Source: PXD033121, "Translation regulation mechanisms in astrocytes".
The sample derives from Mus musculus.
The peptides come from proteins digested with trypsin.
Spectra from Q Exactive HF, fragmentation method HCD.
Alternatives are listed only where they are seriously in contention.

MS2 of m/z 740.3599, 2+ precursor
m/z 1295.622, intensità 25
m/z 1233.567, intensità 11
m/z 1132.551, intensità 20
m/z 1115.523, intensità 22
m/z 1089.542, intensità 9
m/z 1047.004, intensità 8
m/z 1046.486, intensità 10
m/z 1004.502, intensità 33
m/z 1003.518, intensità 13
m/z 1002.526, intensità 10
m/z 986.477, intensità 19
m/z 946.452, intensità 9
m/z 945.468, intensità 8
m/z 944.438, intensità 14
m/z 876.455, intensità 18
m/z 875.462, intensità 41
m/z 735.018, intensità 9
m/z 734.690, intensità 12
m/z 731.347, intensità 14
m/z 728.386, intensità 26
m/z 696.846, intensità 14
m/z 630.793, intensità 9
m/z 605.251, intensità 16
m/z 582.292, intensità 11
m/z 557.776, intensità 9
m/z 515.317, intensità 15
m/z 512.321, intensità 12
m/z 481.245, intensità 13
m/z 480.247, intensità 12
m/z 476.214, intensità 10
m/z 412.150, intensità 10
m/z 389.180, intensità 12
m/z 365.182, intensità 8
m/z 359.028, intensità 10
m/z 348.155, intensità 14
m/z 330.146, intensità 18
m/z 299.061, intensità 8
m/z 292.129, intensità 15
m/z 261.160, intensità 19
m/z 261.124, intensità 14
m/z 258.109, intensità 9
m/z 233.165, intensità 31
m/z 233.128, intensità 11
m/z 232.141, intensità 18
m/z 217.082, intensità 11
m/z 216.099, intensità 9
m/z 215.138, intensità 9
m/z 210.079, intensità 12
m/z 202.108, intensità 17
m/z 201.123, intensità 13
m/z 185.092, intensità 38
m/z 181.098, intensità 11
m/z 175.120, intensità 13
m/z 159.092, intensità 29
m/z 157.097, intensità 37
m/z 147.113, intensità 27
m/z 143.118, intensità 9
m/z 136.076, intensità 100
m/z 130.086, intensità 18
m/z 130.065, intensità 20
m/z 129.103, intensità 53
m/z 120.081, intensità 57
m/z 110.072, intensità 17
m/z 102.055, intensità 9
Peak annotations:
147.113: y1 +K
512.321: y4 +H(+15.99)LV
728.386: y6 +TD
875.462: y7 +F
1004.502: y8 +E
1132.551: y9 +Q
1295.622: y10 +Y
696.846: y11++ +P
185.092: b2 +SP
348.155: b3 +Y
476.214: b4 +Q
605.251: b5 +E
129.103: y1-H2O
130.086: y1-NH3
1115.523: y9-NH3
557.776: y9-H2O++
330.146: b3-H2O
157.097: a2
731.347: parent-H2O++
217.082: int. TD
233.128: int. PY-CO
258.109: int. QE
261.124: int. PY
292.129: int. YQ
389.180: int. PYQ
102.055: E immonium
110.072: H immonium
120.081: F immonium
136.076: Y immonium
Assignment: SPYQEFTDH(+15.99)LVK - 0.70 / another sequence or form - 0.30